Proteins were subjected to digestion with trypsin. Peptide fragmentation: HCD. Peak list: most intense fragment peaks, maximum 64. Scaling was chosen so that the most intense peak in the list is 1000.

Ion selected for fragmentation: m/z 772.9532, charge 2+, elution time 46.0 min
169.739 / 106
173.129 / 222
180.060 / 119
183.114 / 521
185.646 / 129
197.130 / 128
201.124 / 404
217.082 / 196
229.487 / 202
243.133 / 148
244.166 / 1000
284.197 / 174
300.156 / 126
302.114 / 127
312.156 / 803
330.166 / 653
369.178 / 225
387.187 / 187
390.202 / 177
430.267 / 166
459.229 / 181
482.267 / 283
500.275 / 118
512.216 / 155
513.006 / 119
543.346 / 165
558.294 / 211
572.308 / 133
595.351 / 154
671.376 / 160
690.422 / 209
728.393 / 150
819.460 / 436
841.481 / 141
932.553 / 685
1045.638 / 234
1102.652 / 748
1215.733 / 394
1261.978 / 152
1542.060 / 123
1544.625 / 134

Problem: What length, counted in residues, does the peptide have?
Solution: 14 residues in total.

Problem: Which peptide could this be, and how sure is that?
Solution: {"LSELGIIEFLSVPK": "99%"}

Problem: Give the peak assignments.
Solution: 244.17 -> y2, 430.27 -> y4, 543.35 -> y5, 690.42 -> y6, 819.46 -> y7, 932.55 -> y8, 1045.64 -> y9, 1102.65 -> y10, 1215.73 -> y11, 201.12 -> b2, 330.17 -> b3, 500.28 -> b5, 183.11 -> b2-H2O, 312.16 -> b3-H2O, 482.27 -> b5-H2O, 595.35 -> b6-H2O, 173.13 -> a2, 197.13 -> VP internal, 217.08 -> SE internal, 243.13 -> EL internal, 284.20 -> LGI internal, 300.16 -> ELG internal, 387.19 -> SELG internal, 390.20 -> IEF internal

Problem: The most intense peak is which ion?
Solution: The m/z 244.166 peak is y2, meaning the last 2 residues (PK), charge 1+.